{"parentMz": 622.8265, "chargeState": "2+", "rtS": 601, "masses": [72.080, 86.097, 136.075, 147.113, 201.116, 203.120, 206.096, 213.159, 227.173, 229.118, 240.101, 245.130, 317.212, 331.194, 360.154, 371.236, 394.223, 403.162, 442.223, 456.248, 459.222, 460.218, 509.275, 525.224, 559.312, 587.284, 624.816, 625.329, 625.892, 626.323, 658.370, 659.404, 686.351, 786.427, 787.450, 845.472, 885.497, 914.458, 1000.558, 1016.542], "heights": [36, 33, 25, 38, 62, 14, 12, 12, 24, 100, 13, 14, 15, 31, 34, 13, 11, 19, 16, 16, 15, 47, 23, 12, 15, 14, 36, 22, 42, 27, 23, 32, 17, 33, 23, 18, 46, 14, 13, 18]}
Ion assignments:
* 147.113 = y1 +K
* 331.194 = y3 +PS
* 559.312 = y5 +VE
* 658.370 = y6 +V
* 786.427 = y7 +Q
* 885.497 = y8 +V
* 1016.542 = y9 +M
* 229.118 = b2 +VE
* 360.154 = b3 +M
* 459.222 = b4 +V
* 587.284 = b5 +Q
* 686.351 = b6 +V
* 914.458 = b8 +VE
* 442.223 = y4-18
* 72.080 = imm V
Best hit: VEMVQVVEPSK (0.99)
Modifications: none
Calculated mass: 1243.6482 Da
Mass error: -7.8 ppm
Backbone bonds with an ion: 7 of 10
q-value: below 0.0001
From protein: Serine--tRNA ligase (serS, Q88FT2)
Protein positions: 286-296
Neutral mass: 1243.638 Da
Residues whose order the peaks leave open: V1-E2, V7-E8, P9-S10

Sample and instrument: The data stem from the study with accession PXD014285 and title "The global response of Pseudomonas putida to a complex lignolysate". In terms of species, the sample is from Pseudomonas putida KT2440. For digestion, trypsin was used. MS used: 6550 iFunnel Q-TOF LC/MS.